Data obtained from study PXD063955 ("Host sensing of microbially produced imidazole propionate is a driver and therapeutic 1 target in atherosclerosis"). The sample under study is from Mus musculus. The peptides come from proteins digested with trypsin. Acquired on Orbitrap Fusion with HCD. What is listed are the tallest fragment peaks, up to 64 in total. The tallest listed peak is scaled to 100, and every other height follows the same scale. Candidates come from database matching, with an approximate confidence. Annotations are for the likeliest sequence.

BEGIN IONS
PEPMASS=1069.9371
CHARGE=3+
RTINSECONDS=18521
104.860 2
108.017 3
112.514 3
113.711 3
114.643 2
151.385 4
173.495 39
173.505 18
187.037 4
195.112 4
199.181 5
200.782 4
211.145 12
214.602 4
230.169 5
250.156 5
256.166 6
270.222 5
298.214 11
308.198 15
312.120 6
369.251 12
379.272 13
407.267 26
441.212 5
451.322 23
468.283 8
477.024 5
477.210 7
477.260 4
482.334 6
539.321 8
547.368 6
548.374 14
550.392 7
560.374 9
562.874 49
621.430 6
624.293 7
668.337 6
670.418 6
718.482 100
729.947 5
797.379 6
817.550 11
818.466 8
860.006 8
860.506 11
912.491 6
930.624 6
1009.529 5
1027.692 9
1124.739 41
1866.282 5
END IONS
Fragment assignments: 195.112 (int(PP)), 199.181 (a2), 211.145 (int(LP)), 256.166 (int(IAA)), 270.222 (a3), 298.214 (b3), 308.198 (int(LPP)), 369.251 (b4), 407.267 (int(PPLV)), 441.212 (int(PSQQ)), 451.322 (y1), 482.334 (b5), 550.392 (y2), 562.874 (y8^2+), 621.430 (y3), 668.337 (int(PSQQVQ)), 670.418 (b7), 718.482 (y4), 817.550 (y5), 1027.692 (y7), 1124.739 (y8)
Possible identities:
  LIAALSTPSQQVQESVASC(cam)LPPLVPAVK(tmtpro) (fairly high, 90%)
Mods: carbamidomethylation on C19 and a TMTpro tag on K28
Molecular formula: C137[13C]7H244N34[15N]2O43S
Theoretical neutral mass: 3206.7909 Da
Error: -0.5 ppm
Matched intensity: 60%
Bonds covered: 11 of 27
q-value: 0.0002
Protein match: Stalled ribosome sensor GCN1 (Gcn1, E9PVA8)
Position in protein: 1344-1371
Protein's organism: Mus musculus
Observed mass: 3206.789 Da
Residues whose order the peaks leave open: L1-A3, S6-T7, P8-L20, P22-L23